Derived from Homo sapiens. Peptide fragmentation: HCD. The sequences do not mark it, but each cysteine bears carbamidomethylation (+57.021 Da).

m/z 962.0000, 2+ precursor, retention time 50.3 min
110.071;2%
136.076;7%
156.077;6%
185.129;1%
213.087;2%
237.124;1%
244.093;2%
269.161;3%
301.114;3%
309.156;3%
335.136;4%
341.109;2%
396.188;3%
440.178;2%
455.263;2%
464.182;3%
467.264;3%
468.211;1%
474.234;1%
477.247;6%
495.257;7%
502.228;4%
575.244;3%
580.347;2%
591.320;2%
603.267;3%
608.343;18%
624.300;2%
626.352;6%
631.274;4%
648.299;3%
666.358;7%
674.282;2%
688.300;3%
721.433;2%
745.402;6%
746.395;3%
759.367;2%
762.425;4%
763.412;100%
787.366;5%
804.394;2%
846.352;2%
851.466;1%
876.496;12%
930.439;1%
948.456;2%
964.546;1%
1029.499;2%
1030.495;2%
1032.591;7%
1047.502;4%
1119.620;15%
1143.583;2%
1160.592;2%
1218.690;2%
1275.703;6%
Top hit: LAYGNEGVSGVIPPNSVLH (prob. 0.90)
PTMs: none
Calculated monoisotopic mass: 1921.9898 Da
Precursor mass error: -2.3 ppm
Intensity explained: 83%
Cleavages seen: 12 of 18
Protein match: Peptidyl-prolyl cis-trans isomerase FKBP9 (FKBP9, O95302)
Species: Homo sapiens
Observed mass: 1921.985 Da
Order not shown by the fragments: L1-A2, Y3-E6, P14-N15, S16-V17
Peak annotations:
110.071;2% (immonium H)
136.076;7% (immonium Y)
156.077;6% (y1)
185.129;1% (b2)
213.087;2% (n/a)
237.124;1% (n/a)
244.093;2% (int. NE)
269.161;3% (y2)
301.114;3% (int. GNE)
309.156;3% (int. PPN)
335.136;4% (int. YGN)
341.109;2% (n/a)
396.188;3% (int. PPNS)
440.178;2% (n/a)
455.263;2% (y4)
464.182;3% (int. YGNE)
467.264;3% (n/a)
468.211;1% (n/a)
474.234;1% (n/a)
477.247;6% (n/a)
495.257;7% (int. PPNSV)
502.228;4% (b5-NH3)
575.244;3% (n/a)
580.347;2% (n/a)
591.320;2% (n/a)
603.267;3% (n/a)
608.343;18% (int. PPNSVL)
624.300;2% (n/a)
626.352;6% (n/a)
631.274;4% (b6-NH3)
648.299;3% (b6)
666.358;7% (y6)
674.282;2% (n/a)
688.300;3% (b7-NH3)
721.433;2% (n/a)
745.402;6% (y7-H2O)
746.395;3% (n/a)
759.367;2% (n/a)
762.425;4% (n/a)
763.412;100% (y7)
787.366;5% (b8-NH3)
804.394;2% (b8)
846.352;2% (n/a)
851.466;1% (n/a)
876.496;12% (y8)
930.439;1% (b10-H2O)
948.456;2% (b10)
964.546;1% (n/a)
1029.499;2% (b11-H2O)
1030.495;2% (b11-NH3)
1032.591;7% (y10)
1047.502;4% (b11)
1119.620;15% (y11)
1143.583;2% (b12-NH3)
1160.592;2% (b12)
1218.690;2% (y12)
1275.703;6% (y13)